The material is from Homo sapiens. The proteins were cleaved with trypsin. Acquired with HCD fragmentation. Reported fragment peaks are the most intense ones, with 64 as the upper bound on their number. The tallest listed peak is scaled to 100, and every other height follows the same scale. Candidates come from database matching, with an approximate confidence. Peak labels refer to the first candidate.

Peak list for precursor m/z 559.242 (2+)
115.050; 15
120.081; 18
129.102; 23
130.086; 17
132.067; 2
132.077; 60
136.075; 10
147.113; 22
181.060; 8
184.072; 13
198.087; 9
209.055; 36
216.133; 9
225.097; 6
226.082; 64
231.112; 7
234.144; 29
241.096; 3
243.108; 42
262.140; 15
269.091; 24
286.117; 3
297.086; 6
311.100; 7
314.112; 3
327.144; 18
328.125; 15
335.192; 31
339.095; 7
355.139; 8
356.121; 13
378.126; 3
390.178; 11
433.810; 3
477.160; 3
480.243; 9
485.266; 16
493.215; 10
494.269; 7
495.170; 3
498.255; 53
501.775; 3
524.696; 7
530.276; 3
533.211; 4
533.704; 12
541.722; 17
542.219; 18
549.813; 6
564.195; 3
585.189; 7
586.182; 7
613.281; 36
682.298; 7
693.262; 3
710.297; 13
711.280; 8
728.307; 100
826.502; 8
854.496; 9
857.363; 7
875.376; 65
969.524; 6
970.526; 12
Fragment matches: 147.113 y1 +K; 234.144 y2 +S; 335.192 y3 +T; 498.255 y4 +Y; 613.281 y5 +D; 728.307 y6 +N[Deamidated]; 875.376 y7 +F; 243.108 b2 +NQ; 390.178 b3 +F; 129.102 y1-18; 130.086 y1-17; 216.133 y2-18; 480.243 y4-18; 710.297 y6-18; 711.280 y6-17; 857.363 y7-18; 493.215 y8-18^2; 225.097 b2-18; 226.082 b2-17; 378.126 int. FN[Deamidated]D; 495.170 int. N[Deamidated]DYT; 120.081 imm F; 136.075 imm Y
Peptide candidates:
1. NQFN[Deamidated]DYTSK	99%
Formula: C48H68N12O19
Matched intensity: 58%
Bonds covered: 7 of 8
Organism: Homo sapiens